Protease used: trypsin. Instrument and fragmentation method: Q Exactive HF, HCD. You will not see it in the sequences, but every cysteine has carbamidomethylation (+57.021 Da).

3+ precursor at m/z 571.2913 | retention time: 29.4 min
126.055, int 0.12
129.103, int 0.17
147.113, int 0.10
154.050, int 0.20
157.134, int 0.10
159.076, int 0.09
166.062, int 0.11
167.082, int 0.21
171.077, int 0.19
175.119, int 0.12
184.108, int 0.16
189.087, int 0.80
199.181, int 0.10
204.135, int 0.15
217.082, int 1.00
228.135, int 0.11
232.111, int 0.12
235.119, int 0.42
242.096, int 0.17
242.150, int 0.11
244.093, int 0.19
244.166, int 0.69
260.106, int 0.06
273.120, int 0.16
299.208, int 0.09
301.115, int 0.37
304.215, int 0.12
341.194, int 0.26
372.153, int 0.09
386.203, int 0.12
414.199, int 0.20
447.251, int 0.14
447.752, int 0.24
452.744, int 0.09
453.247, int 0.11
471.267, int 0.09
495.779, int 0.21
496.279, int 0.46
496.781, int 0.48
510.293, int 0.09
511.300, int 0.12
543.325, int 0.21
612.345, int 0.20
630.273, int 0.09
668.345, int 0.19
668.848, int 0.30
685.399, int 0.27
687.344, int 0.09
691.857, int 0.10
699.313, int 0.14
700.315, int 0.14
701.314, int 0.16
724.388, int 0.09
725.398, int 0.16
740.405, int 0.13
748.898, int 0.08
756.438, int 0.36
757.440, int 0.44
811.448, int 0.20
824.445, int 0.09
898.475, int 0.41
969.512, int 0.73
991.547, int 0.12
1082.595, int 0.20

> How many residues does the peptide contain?
The peptide is 18 residues long.

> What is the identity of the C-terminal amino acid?
Lysine, symbol K.

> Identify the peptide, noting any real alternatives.
* SEIGDGAIASAQTGIHGK - near certain

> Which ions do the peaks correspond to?
129.10: y(1)-H2O, 147.11: y(1), 189.09: a(2), 204.14: y(2), 217.08: b(2), 242.15: int GAI, 244.09: int DGA, 301.12: int GDGA, 341.19: y(3), 511.30: y(5), 612.35: y(6), 630.27: b(7), 691.86: y(15)^2, 740.41: y(7), 811.45: y(8), 898.48: y(9), 969.51: y(10), 1082.60: y(11)

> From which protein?
UDP-3-O-acylglucosamine N-acyltransferase (lpxD, Q55612), residues 286 to 303.

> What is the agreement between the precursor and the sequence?
Referenced to the computed m/z of 571.2918, the error is -0.9 ppm.

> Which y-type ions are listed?
y1, y2, y3, y5, y6, y7, y8, y9, y10, y11 and y15.

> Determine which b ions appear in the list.
b2 and b7.